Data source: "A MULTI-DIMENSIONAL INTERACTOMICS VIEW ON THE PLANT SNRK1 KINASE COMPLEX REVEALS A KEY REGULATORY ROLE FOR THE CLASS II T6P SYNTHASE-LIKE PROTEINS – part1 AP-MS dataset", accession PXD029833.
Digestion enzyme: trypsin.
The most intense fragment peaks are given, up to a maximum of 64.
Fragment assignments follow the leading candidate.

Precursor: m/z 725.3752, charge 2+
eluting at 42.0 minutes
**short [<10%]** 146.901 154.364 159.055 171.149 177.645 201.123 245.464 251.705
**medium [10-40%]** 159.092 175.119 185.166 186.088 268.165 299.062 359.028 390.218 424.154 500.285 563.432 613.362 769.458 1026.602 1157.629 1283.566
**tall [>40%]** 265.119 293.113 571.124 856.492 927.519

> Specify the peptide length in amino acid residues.
A total of 13 residues.

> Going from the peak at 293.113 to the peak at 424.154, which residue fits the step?
The step is 131.041; methionine (M) has residue mass 131.040 and matches it.

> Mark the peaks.
y1	175.119
y4	500.285
y5	613.362
y7	769.458
y8	856.492
y9	927.519
y10	1026.602
y11	1157.629
b2	293.113
b3	424.154
a2	265.119

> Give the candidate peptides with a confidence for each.
YEMVASGVLPIDR (almost certain)

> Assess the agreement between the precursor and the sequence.
The theoretical value, m/z 725.3740, yields a relative error of +1.7 ppm.

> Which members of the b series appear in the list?
b2 and b3.